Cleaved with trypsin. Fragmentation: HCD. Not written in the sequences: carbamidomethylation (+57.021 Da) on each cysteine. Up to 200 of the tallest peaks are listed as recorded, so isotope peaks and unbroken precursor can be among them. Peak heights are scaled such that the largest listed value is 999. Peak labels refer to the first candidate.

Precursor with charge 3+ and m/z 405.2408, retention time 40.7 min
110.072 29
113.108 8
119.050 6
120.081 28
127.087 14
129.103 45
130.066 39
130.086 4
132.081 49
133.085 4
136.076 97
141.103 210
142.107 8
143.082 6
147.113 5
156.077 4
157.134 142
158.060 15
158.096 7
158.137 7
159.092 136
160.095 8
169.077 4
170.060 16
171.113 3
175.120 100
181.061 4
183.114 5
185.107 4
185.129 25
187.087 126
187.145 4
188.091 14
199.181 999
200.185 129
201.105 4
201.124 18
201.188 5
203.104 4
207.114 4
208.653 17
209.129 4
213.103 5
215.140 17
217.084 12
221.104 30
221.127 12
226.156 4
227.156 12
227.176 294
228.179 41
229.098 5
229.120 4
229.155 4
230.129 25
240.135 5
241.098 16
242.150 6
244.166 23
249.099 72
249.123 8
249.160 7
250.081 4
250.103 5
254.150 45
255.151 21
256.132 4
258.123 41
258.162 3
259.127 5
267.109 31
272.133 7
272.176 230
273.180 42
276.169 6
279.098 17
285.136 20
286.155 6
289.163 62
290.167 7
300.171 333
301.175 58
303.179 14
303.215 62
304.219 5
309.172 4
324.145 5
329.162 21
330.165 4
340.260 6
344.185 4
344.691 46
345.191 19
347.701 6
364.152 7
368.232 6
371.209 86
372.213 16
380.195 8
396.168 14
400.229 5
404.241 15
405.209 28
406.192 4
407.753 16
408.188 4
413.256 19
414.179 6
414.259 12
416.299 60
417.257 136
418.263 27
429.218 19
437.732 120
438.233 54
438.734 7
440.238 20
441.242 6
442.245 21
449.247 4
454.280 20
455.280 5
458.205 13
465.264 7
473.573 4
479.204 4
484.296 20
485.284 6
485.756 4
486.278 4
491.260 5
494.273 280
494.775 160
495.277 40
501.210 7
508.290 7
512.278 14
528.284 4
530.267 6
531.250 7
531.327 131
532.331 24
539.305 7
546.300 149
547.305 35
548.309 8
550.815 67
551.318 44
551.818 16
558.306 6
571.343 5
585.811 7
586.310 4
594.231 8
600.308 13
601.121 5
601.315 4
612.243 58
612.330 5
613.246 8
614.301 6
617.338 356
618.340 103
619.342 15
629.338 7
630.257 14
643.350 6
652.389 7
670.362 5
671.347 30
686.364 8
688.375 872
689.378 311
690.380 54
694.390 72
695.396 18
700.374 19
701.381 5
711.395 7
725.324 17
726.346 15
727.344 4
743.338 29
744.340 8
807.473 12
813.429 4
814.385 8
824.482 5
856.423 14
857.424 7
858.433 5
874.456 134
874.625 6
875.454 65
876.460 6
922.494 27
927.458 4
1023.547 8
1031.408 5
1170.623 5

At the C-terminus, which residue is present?
Arginine (R).

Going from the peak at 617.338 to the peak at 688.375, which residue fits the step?
With a residue mass of 71.037, alanine (A) matches the gap of 71.037.

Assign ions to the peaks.
143.08 is internal AA, 159.09 is imm W, 160.10 is imm W M+1, 175.12 is y1, 199.18 is a2, 200.19 is a2 M+1, 201.19 is a2 M+2, 227.18 is b2, 228.18 is b2 M+1, 230.13 is internal WA-CO, 258.12 is internal WA, 259.13 is internal WA M+1, 272.13 is y2-NH3, 272.18 is internal LW-CO, 273.18 is internal LW-CO M+1, 289.16 is y2, 290.17 is y2 M+1, 300.17 is internal LW, 301.18 is internal LW M+1, 309.17 is y5(2+), 329.16 is internal WAA, 330.17 is internal WAA M+1, 340.26 is b3, 344.69 is y6(2+), 345.19 is y6(2+) M+1, 371.21 is internal LWA, 372.21 is internal LWA M+1, 400.23 is y3-NH3, 413.26 is internal LLW, 417.26 is y3, 418.26 is y3 M+1, 429.22 is y7-NH3(2+), 437.73 is y7(2+), 438.23 is y7(2+) M+1, 438.73 is y7(2+) M+2, 442.25 is internal LWAA, 458.21 is internal WAAE, 484.30 is internal LLWA, 485.76 is y8-NH3(2+), 494.27 is y8(2+), 494.78 is y8(2+) M+1, 495.28 is y8(2+) M+2, 546.30 is y4, 547.31 is y4 M+1, 548.31 is y4 M+2, 550.82 is y9(2+), 551.32 is y9(2+) M+1, 551.82 is y9(2+) M+2, 600.31 is y5-NH3, 601.32 is y5-NH3 M+1, 617.34 is y5, 618.34 is y5 M+1, 619.34 is y5 M+2, 670.36 is y6-H2O, 671.35 is y6-NH3, 688.38 is y6, 689.38 is y6 M+1, 690.38 is y6 M+2, 874.46 is y7, 875.45 is y7 M+1, 876.46 is y7 M+2

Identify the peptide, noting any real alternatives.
{"LLLWAAEKNR": 0.99}

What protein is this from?
Ankyrin repeat domain-containing protein 49 (ANKRD49, Q8WVL7), residues 77 to 86.

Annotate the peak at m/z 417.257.
That peak, m/z 417.257, is y3: the last 3 residues (KNR), charge 1+.

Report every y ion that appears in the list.
y1, y2, y3, y4, y5, y6, y7, y8 and y9.

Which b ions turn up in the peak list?
b2 and b3.